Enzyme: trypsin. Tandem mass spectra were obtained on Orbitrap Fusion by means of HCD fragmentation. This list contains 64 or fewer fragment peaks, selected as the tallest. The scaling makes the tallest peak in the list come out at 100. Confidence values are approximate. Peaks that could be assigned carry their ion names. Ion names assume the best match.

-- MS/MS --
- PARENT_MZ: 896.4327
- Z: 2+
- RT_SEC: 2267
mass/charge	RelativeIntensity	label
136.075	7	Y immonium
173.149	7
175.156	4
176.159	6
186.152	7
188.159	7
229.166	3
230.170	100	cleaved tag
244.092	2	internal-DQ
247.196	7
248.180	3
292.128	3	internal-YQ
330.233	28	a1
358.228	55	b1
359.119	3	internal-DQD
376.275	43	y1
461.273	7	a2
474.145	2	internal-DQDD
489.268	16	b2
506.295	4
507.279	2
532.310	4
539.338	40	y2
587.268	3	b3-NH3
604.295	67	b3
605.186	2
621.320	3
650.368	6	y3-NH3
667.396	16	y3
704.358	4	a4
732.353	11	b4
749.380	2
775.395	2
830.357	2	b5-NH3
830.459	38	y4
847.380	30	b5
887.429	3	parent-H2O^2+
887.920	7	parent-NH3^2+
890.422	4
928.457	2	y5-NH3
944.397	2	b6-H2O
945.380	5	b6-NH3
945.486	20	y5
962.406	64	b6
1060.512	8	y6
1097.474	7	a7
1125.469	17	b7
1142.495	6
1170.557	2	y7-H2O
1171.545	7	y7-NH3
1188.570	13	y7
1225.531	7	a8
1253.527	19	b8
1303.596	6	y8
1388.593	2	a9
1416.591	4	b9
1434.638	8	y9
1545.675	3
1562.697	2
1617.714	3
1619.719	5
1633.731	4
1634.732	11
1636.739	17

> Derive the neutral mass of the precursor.
With 1.00728 as the proton mass, (m/z − 1.00728) × 2 = 1790.851 Da.

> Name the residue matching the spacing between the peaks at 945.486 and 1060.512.
The difference is 115.026, which corresponds to aspartate (D), residue mass 115.027.

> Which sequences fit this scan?
* [+229.1629]-QMDQDDYQYK[+229.1629], 0.99

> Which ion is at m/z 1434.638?
The peak at m/z 1434.638 is assigned to y9, which represents the last 9 residues (MDQDDYQYK), charge 1+.

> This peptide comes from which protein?
E3 ubiquitin-protein ligase ariadne-1 (ari-1, Q94981), residues 41 to 50.

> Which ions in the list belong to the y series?
y1, y2, y3, y4, y5, y6, y7, y8 and y9.

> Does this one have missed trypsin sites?
No missed cleavages.